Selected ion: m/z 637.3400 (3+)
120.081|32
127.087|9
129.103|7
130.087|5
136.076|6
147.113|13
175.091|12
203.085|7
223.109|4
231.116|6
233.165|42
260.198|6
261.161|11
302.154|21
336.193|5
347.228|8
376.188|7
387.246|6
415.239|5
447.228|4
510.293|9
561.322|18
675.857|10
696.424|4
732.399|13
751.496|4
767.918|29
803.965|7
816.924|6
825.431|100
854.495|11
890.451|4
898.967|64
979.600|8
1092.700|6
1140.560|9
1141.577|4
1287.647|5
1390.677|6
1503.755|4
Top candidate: IFDALNDIRNVEYSIK
Est. probability: 99%
Modifications: none | Molecular formula: C86H136N22O27 | Precursor mass error: +1.9 ppm | Matched intensity: 74% | Bond coverage: 10 of 15 | Protein: Pyruvate carboxylase subunit B (pycB, Q6M0D1) | Location: 113-128 | Measured neutral mass: 1908.998 Da
Ion assignments:
m/z 120.081: imm(F)
m/z 129.103: y_1-H2O
m/z 130.087: y_1-NH3
m/z 136.076: imm(Y)
m/z 147.113: y_1
m/z 233.165: a_2
m/z 260.198: y_2
m/z 261.161: b_2
m/z 347.228: y_3
m/z 376.188: b_3
m/z 447.228: b_4
m/z 510.293: y_4
m/z 561.322: y_9++
m/z 675.857: y_11++
m/z 732.399: y_12++
m/z 767.918: y_13++
m/z 816.924: y_14-NH3++
m/z 825.431: y_14++
m/z 890.451: y_15-NH3++
m/z 898.967: y_15++

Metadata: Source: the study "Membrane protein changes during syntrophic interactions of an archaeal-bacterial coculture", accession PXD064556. The study's record names Nitratidesulfovibrio vulgaris str. Hildenborough and Methanococcus maripaludis S2. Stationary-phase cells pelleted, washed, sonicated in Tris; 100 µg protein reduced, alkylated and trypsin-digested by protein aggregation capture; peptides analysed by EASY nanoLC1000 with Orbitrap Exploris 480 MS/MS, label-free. Experimental condition: treatment: monoculture; material: whole cells; medium: CCMA medium, anaerobic, 37 °C; time: stationary phase. The digestion used trypsin. MS2 spectra: HCD, acquired on Orbitrap Exploris 480.